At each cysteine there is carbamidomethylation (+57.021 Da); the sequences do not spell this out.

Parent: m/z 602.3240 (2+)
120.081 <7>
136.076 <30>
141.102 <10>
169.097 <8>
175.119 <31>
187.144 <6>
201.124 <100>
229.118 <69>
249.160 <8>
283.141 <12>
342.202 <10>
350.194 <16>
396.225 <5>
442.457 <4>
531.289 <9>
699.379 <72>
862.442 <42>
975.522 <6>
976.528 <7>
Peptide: DLIYPANLER, 0.99
Modified residues: none
Chemical formula: C54H86N14O17
Calculated monoisotopic mass: 1202.6295 Da
Matched intensity: 94%
Bond coverage: 5 of 9
Observed mass: 1202.633 Da
Cleavage: one end was not made by the enzyme
Annotation: 175.119 is y1 +R, 531.289 is y4 +NLE, 699.379 is y6 +PA, 350.194 is y6++, 862.442 is y7 +Y, 975.522 is y8 +I, 229.118 is b2 +DL, 342.202 is b3 +I, 201.124 is a2, 141.102 is internal-PA-CO, 169.097 is internal-PA, 283.141 is internal-PAN, 396.225 is internal-PANL, 136.076 is immonium Y, 976.528 is y8 isotope

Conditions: The digestion used trypsin. Acquisition was done on Q Exactive.